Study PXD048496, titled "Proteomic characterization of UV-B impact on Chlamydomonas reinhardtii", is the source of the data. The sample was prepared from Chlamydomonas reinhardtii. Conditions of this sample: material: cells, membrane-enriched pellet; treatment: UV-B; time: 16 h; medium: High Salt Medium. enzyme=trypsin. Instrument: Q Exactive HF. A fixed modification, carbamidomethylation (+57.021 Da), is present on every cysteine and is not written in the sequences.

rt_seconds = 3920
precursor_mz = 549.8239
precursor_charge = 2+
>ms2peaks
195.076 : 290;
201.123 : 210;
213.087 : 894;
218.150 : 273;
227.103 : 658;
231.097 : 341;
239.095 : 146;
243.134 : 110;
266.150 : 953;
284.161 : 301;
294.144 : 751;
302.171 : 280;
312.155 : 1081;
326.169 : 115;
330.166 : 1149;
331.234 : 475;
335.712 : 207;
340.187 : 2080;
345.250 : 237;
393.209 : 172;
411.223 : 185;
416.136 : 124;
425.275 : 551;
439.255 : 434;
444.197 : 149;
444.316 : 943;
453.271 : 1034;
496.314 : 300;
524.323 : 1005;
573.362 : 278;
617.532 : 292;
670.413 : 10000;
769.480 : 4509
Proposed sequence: [Acetyl]-STVVPELLAK
Certainty: 99%
PTMs: acetylation on the N-terminus; Precursor error: +0.0 ppm; Share of listed intensity explained: 83%; Source protein: 60S ribosomal protein L7 (CHLRE_12g537800v5, A0A2K3D598); Position in protein: 2-11; Neutral mass: 1097.633 Da
Interpreted peaks: 201.123 = y2-NH3 | 213.087 = b2-H2O | 218.150 = y2 | 227.103 = internal PE | 231.097 = b2 | 243.134 = internal EL | 302.171 = a3 | 312.155 = b3-H2O | 326.169 = internal VPE | 330.166 = b3 | 331.234 = y3 | 335.712 = y6²⁺ | 340.187 = internal PEL | 411.223 = b4-H2O | 439.255 = internal VPEL | 444.316 = y4 | 453.271 = internal PELL | 573.362 = y5 | 670.413 = y6 | 769.480 = y7